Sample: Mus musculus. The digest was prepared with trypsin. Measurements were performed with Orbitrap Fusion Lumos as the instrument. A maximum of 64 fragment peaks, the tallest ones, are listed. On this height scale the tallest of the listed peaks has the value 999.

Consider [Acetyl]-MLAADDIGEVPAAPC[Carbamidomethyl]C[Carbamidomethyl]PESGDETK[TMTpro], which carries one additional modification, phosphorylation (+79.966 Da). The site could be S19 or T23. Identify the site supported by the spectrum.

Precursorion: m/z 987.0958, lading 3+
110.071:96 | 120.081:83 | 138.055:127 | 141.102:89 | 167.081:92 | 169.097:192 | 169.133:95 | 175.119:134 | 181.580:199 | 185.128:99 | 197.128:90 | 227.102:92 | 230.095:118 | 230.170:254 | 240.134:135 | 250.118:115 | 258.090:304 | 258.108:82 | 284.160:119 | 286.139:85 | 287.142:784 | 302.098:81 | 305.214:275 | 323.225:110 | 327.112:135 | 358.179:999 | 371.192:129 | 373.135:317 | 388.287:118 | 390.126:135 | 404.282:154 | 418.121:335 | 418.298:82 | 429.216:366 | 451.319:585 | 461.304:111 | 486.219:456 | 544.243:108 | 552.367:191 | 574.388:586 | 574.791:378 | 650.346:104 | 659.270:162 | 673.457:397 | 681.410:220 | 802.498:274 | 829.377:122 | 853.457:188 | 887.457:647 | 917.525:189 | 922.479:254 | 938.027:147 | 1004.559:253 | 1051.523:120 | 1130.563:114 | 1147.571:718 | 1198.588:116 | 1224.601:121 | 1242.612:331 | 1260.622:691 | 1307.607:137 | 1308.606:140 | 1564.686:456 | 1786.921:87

S19 carries the modification: [Acetyl]-MLAADDIGEVPAAPC[Carbamidomethyl]C[Carbamidomethyl]PES[Phospho]GDETK[TMTpro]. The evidence from y2 at 552.367, y3 at 681.410 and y5 at 853.457 fits S19 and not T23.

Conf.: 99%
Fragment ions: {"y1 +K[TMTpro]": 451.319, "y2 +T": 552.367, "y3 +E": 681.410, "y5 +GD": 853.457, "b2 +[Acetyl]-ML": 287.142, "b3 +A": 358.179, "b4 +A": 429.216, "b5 +D": 544.243, "b6 +D": 659.270, "b8 +IG": 829.377, "y6-H3PO4": 922.479, "y7-H3PO4": 1051.523, "y8-H3PO4++": 574.791, "y9-H3PO4": 1308.606, "int PAA": 240.134, "int AAD": 258.108, "int DIG": 286.139, "int ADD": 302.098, "int LAAD": 371.192, "int AADD": 373.135, "int PC[Carbamidomethyl]C[Carbamidomethyl]": 418.121, "intact tag": 305.214}